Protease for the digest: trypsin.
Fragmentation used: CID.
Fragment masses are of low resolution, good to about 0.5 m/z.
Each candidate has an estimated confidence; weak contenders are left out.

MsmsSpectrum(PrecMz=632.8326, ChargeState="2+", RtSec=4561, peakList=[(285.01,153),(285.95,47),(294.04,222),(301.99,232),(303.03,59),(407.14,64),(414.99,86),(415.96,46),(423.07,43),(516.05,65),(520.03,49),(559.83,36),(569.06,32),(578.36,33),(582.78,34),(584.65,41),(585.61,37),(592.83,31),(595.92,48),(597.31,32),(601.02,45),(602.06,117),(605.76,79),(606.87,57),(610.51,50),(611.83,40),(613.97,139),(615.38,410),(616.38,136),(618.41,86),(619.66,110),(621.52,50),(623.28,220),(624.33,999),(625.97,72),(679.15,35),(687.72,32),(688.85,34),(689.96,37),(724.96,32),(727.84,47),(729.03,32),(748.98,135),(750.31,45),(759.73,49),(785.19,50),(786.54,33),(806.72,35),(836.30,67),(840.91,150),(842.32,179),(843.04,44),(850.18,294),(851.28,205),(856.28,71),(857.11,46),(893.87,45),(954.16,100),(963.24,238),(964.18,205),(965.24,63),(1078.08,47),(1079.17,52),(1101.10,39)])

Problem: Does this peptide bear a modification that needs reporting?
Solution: Modifications to report: none.

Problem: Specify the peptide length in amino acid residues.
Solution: Peptide length = 10 residues.

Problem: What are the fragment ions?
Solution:
294.04	y2
301.99	b2
407.14	y3
414.99	b3
516.05	b4
520.03	y4
748.98	y6
850.18	y7
851.28	y7 13C
954.16	b8-NH3
963.24	y8

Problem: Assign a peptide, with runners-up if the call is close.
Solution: {"WDLTDNLIFK": "almost certain"}

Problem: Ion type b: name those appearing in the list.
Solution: b2, b3 and b4.

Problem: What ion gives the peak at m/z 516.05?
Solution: The peak at m/z 516.05 comes from b4, that is, the first 4 residues (WDLT), charge 1+.

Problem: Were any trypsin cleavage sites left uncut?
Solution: No.